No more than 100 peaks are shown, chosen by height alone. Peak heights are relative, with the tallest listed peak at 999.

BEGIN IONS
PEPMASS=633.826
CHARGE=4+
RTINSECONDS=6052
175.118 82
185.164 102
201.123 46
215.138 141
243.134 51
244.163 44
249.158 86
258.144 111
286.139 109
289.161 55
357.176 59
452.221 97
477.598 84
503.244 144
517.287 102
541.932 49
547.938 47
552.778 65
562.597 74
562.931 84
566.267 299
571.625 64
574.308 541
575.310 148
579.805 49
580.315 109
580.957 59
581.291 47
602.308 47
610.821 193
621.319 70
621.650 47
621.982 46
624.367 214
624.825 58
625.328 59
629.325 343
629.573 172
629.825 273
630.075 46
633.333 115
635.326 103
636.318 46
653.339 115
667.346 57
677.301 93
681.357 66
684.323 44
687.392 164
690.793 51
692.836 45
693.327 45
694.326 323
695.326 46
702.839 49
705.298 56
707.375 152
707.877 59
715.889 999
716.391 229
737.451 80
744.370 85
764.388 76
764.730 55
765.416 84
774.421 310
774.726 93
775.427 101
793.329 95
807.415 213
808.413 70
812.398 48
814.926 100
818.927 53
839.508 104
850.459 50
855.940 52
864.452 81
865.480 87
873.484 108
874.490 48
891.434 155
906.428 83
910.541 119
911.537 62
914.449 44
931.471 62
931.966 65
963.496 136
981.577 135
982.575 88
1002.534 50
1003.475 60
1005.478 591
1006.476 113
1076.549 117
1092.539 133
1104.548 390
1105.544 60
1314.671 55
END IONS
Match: ELYKHPENYLDKEVSIGGWVR (0.99)
Mods: none | Chemical formula: C116H174N30O34 | Theoretical neutral mass: 2531.2809 Da | Explained intensity: 28% | Precursor neutral mass: 2531.275 Da
Explained peaks:
| m/z | ion |
|---|---|
| 175.118 | y1 |
| 517.287 | y4 |
| 574.308 | y5 |
| 687.392 | y6 |
| 774.421 | y7 |
| 873.484 | y8 |
| 1002.534 | y9 |
| 931.471 | y16++ |
| 621.319 | y16+++ |
| 243.134 | b2 |
| 653.339 | b5-H2O |
| 692.836 | b11-H2O++ |
| 693.327 | b11-NH3++ |
| 914.449 | b15-H2O++ |
| 215.138 | a2 |
| 629.325 | precursor-H2O++++ |
| 629.573 | precursor-NH3++++ |
| 258.144 | internal SIG |
| 575.310 | y5 iso1 |
| 621.650 | y16+++ iso1 |
| 621.982 | y16+++ iso2 |
| 629.825 | precursor-NH3++++ iso1 |
| 630.075 | precursor-NH3++++ iso2 |
| 775.427 | y7 iso1 |
| 874.490 | y8 iso1 |
| 931.966 | y16++ iso1 |

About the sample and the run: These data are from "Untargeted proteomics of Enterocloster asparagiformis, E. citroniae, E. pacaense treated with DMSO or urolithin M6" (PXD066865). Digestion: trypsin. MS used: Orbitrap Fusion.